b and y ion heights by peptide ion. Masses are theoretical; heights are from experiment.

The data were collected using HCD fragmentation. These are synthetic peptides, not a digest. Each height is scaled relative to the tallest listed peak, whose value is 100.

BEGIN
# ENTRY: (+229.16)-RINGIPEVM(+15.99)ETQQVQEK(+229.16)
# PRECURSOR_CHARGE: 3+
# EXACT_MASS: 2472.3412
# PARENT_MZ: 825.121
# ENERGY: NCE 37
- 307.203 2 b3^2+
- 317.192 2 y3^2+
- 335.714 5 b4^2+
- 376.276 65 y1
- 386.271 11 b1
- 392.256 9 b5^2+
- 440.782 7 b6^2+
- 499.355 3 b2
- 505.318 85 y2
- 554.837 23 b8^2+
- 613.398 5 b3
- 628.355 16 b9^2+
- 633.377 100 y3
- 670.420 10 b4
- 692.876 12 b10^2+
- 732.445 70 y4
- 743.400 8 b11^2+
- 783.504 29 b5
- 807.430 10 b12^2+
- 860.504 31 y5
- 871.459 8 b13^2+
- 988.562 16 y6
- 1009.599 19 b7
- 1089.610 10 y7
- 1108.668 8 b8
- 1218.653 4 y8
END

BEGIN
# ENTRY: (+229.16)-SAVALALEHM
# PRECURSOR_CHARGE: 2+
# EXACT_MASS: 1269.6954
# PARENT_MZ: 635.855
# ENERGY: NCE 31
- 287.117 100 y2
- 317.202 2 b1
- 388.239 5 b2
- 416.160 19 y3
- 487.308 13 b3
- 529.244 6 y4
- 558.345 22 b4
- 561.329 60 b9^2+
- 600.281 3 y5
- 671.429 34 b5
- 713.365 2 y6
- 742.466 64 b6
- 855.550 40 b7
- 984.593 90 b8
END

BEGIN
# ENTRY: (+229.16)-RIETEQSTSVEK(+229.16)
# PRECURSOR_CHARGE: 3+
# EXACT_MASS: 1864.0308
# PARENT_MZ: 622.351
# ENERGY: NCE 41
- 193.639 9 b1^2+
- 314.703 20 b3^2+
- 365.226 8 b4^2+
- 376.276 71 y1
- 386.271 10 b1
- 429.748 40 b5^2+
- 493.777 46 b6^2+
- 505.318 100 y2
- 537.293 19 b7^2+
- 587.817 11 b8^2+
- 604.387 39 y3
- 628.398 11 b3
- 631.333 9 b9^2+
- 691.419 52 y4
- 745.388 3 b11^2+
- 792.466 22 y5
- 858.488 25 b5
- 879.498 16 y6
- 986.547 9 b6
- 1073.579 5 b7
- 1261.659 3 b9
END

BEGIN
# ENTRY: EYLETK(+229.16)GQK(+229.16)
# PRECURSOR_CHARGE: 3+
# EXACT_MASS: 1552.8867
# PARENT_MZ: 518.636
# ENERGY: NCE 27
- 293.113 34 b2
- 376.276 78 y1
- 406.197 11 b3
- 459.810 59 y4^2+
- 497.276 8 b6^2+
- 504.334 11 y2
- 510.334 100 y5^2+
- 561.356 92 y3
- 574.856 92 y6^2+
- 631.398 53 y7^2+
END

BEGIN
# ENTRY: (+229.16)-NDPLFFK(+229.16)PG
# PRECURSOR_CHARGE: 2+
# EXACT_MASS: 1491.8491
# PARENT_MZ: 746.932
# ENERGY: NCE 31
- 173.092 2 y2
- 344.213 9 b1
- 459.240 100 b2
- 530.350 9 y3
- 556.293 2 b3
- 660.889 84 b7^2+
- 669.377 6 b4
- 677.418 10 y4
- 709.416 2 b8^2+
- 816.445 9 b5
- 824.487 7 y5
- 937.571 1 y6
- 963.514 5 b6
- 1034.624 47 y7
- 1149.651 4 y8
END

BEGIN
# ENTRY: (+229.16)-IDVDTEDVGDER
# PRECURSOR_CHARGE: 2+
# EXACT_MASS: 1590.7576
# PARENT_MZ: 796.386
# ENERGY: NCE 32
- 175.119 20 y1
- 304.162 100 y2
- 343.254 13 b1
- 419.188 1 y3
- 458.281 30 b2
- 476.210 3 y4
- 557.350 7 b3
- 575.278 49 y5
- 672.377 29 b4
- 690.305 6 y6
- 773.424 5 b5
- 819.348 1 y7
- 902.467 7 b6
- 920.396 20 y8
- 1017.494 40 b7
- 1035.422 4 y9
- 1116.562 6 b8
- 1134.491 11 y10
- 1173.584 2 b9
- 1249.518 10 y11
- 1288.611 29 b10
- 1417.653 4 b11
END

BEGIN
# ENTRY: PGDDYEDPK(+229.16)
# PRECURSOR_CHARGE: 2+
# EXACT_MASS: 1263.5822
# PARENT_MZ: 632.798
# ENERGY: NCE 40
- 155.081 8 b2
- 270.108 21 b3
- 376.276 15 y1
- 385.135 26 b4
- 473.328 100 y2
- 548.199 2 b5
- 588.355 5 y3
- 717.398 2 y4
- 792.268 1 b7
END

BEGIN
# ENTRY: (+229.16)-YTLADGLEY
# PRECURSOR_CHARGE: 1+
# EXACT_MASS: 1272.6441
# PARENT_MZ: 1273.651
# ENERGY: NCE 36
- 393.234 68 b1
- 494.281 100 b2
- 607.365 55 b3
- 678.402 29 b4
- 793.429 78 b5
- 850.451 44 b6
- 963.535 10 b7
- 1092.578 6 b8
END

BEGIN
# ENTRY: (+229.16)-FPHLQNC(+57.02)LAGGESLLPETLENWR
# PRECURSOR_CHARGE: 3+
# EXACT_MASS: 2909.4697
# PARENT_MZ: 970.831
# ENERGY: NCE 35
- 175.119 13 y1
- 306.179 22 b3^2+
- 361.198 7 y2
- 362.721 10 b4^2+
- 377.239 30 b1
- 426.750 20 b5^2+
- 474.291 6 b2
- 475.241 13 y3
- 483.772 28 b6^2+
- 522.759 3 y8^2+
- 563.787 44 b7^2+
- 604.284 6 y4
- 611.350 42 b3
- 620.329 15 b8^2+
- 655.847 17 b9^2+
- 684.358 8 b10^2+
- 712.869 8 b11^2+
- 717.368 6 y5
- 724.434 25 b4
- 777.390 8 b12^2+
- 818.416 21 y6
- 820.906 8 b13^2+
- 852.493 13 b5
- 947.458 8 y7
- 966.536 9 b6
- 1044.511 100 y8
- 1126.567 5 b7
- 1157.595 20 y9
- 1239.651 4 b8
- 1270.679 7 y10
- 1310.688 3 b9
- 1357.711 10 y11
- 1486.754 3 y12
- 1543.775 4 y13
- 1600.797 9 y14
- 1671.834 7 y15
- 1784.918 3 y16
END

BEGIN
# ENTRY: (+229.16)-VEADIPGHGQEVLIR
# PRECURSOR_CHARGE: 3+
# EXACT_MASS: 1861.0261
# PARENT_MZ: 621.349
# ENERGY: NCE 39
- 175.119 13 y1
- 288.203 2 y2
- 329.239 6 b1
- 401.287 4 y3
- 458.281 9 b2
- 476.272 19 y8^2+
- 500.355 8 y4
- 504.783 4 y9^2+
- 524.785 3 b8^2+
- 529.318 7 b3
- 553.309 17 y10^2+
- 609.851 2 y11^2+
- 617.325 2 b10^2+
- 629.398 6 y5
- 644.345 100 b4
- 681.846 5 b11^2+
- 731.380 2 b12^2+
- 757.429 30 b5
- 814.478 41 y7
- 854.482 3 b6
- 911.504 13 b7
- 951.537 5 y8
- 1008.559 12 y9
- 1105.611 11 y10
END

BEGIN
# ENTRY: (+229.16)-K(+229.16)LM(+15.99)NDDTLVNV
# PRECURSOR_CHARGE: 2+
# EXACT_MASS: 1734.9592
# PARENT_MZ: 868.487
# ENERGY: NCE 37
- 232.129 18 y2
- 331.198 3 y3
- 538.812 20 b5^2+
- 587.428 14 b1
- 596.326 91 b6^2+
- 646.850 100 b7^2+
- 700.512 5 b2
- 703.392 48 b8^2+
- 752.926 11 b9^2+
- 809.947 6 b10^2+
- 1076.617 1 b5
- 1191.644 4 b6
- 1292.692 4 b7
- 1405.776 3 b8
END

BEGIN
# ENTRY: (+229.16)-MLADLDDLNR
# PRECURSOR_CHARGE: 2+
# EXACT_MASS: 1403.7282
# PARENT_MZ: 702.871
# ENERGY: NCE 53
- 175.119 100 y1
- 289.162 15 y2
- 361.211 86 b1
- 402.246 58 y3
- 474.295 46 b2
- 517.273 24 y4
- 545.332 19 b3
- 632.300 2 y5
- 660.359 61 b4
- 745.384 5 y6
- 773.443 2 b5
- 888.470 5 b6
- 1003.497 4 b7
END

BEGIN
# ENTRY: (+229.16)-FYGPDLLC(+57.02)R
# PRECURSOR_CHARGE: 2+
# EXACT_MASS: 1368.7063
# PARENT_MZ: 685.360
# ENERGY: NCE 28
- 175.119 26 y1
- 335.150 4 y2
- 377.239 40 b1
- 448.234 3 y3
- 540.302 21 b2
- 561.318 100 y4
- 597.323 13 b3
- 676.345 16 y5
- 773.397 8 y6
- 809.403 90 b5
- 830.419 22 y7
- 922.487 21 b6
- 993.482 27 y8
- 1035.571 19 b7
- 1195.602 11 b8
END